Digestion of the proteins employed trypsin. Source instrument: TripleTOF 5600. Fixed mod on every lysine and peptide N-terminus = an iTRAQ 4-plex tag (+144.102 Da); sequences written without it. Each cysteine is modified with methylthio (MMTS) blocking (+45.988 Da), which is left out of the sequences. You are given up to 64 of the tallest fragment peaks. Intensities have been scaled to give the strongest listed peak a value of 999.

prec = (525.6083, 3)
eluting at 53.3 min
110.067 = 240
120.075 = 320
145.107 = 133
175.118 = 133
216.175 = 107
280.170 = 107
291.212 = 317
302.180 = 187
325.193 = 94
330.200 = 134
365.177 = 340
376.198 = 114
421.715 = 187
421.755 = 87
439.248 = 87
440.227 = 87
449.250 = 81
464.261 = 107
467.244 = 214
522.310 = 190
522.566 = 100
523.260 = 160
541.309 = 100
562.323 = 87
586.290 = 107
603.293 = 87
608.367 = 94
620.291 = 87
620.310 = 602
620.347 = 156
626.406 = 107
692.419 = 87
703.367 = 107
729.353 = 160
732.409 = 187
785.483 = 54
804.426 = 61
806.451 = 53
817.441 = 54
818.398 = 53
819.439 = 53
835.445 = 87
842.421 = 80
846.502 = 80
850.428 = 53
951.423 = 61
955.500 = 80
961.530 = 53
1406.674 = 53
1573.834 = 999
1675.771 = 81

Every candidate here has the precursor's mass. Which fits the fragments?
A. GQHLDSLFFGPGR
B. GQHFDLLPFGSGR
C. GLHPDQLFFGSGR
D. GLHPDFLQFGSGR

(B)

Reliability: very high, 99%
Assignments:
cleaved tag	145.107
y1	175.118
b5^2	365.177
y4	376.198
b6^2	421.715
a3	439.248
b3	467.244
y5	523.260
y6-NH3	603.293
y6	620.310
b5	729.353
b6	842.421
b7	955.500